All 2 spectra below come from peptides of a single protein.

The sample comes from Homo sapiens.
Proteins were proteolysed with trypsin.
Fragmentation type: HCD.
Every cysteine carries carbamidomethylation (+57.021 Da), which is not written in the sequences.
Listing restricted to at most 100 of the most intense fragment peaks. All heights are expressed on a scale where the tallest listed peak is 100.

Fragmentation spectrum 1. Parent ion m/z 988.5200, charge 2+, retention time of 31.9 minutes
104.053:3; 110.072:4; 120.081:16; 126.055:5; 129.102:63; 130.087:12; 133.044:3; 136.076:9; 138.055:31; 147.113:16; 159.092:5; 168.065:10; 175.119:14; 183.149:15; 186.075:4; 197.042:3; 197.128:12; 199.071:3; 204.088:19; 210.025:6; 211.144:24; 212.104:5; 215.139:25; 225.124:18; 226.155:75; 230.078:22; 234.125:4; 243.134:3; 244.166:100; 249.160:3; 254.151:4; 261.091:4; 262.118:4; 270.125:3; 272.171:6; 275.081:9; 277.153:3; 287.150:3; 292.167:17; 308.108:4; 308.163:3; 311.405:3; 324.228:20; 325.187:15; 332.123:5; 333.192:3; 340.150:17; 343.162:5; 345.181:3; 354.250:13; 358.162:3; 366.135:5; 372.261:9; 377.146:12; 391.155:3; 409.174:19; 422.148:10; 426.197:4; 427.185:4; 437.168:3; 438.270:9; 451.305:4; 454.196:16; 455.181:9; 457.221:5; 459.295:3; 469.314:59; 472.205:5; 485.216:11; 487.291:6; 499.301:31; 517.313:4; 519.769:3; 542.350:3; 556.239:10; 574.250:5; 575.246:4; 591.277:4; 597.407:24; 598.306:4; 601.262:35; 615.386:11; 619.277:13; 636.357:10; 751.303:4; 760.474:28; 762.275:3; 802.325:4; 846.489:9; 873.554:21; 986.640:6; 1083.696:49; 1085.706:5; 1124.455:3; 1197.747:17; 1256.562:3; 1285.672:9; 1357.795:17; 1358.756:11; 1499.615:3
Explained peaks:
ion	m/z
y1 +K	147.113
y2 +P	244.166
y3 +K	372.261
y4 +P	469.314
y5 +K	597.407
y6 +Y	760.474
y7 +I	873.554
y8 +I	986.640
y9 +P	1083.696
y9(2+)	542.350
y10 +N	1197.747
b2 +EL	243.134
b3 +D	358.162
b4 +N	472.205
b5 +F	619.277
y1-H2O	129.102
y1-NH3	130.087
y2-H2O	226.155
y3-H2O	354.250
y4-H2O	451.305
b2-H2O	225.124
b3-H2O	340.150
b4-H2O	454.196
b4-NH3	455.181
b5-H2O	601.262
b6-NH3	762.275
a2	215.139
a5	591.277
int(PI-CO)	183.149
int(PI)	211.144
int(NP)	212.104
int(DN)	230.078
int(NF-CO)	234.125
int(IY-CO)	249.160
int(NF)	262.118
int(CN)	275.081
int(IY)	277.153
int(YK)	292.167
int(FC)	308.108
int(PII)	324.228
int(NPI)	325.187
int(LDN)	343.162
int(DNF)	377.146
int(NFC)	422.148
int(NPII)	438.270
int(CNPI)	485.216
int(PIIY)	487.291
int(YKPK)	517.313
int(PIIYK)	615.386
imm(F)	120.081
imm(C(cam))	133.044
imm(Y)	136.076
Possible identities:
* ELDNFCNPIIYKPKPK, very high, 99%

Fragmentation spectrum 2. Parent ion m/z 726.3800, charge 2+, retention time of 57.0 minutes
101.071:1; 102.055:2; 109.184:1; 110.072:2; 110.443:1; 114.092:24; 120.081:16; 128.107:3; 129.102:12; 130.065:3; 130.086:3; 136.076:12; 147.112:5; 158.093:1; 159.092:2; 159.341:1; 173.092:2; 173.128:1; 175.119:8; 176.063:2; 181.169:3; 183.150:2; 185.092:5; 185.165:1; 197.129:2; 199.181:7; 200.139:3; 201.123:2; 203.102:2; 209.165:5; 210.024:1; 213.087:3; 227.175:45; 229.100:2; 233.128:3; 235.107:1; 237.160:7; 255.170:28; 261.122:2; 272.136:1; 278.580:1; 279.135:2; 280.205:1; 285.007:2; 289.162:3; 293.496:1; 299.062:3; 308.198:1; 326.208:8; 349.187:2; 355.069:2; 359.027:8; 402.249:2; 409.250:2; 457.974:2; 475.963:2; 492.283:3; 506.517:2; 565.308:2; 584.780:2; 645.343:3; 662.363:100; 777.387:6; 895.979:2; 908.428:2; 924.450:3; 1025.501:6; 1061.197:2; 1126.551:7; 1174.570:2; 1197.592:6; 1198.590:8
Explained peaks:
ion	m/z
y1 +R	175.119
y3 +GG	289.162
y4 +L	402.249
y5 +Y	565.308
y6 +P	662.363
y7 +D	777.387
y8 +F	924.450
y9 +T	1025.501
y10 +T	1126.551
y11 +A	1197.592
b2 +[Acetyl]-VL	255.170
b3 +A	326.208
y1-NH3	158.093
y3-NH3	272.136
b2-H2O	237.160
b3-H2O	308.198
a1	114.092
a2	227.175
int(AT)	173.092
int(DP-CO)	185.092
int(TT)	203.102
int(DP)	213.087
int(PY-CO)	233.128
int(PY)	261.122
imm(F)	120.081
imm(Y)	136.076
y11 M+1	1198.590
Possible identities:
* [Acetyl]-VLATTFDPYLGGR, very high, 99%

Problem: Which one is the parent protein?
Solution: Heat shock 70 kDa protein 4L (HSPA4L, O95757).

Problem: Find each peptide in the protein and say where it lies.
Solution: VLATTFDPYLGGR (222-234), ELDNFCNPIIYKPKPK (777-792).

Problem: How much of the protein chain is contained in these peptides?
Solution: 29 of 839 residues (3%).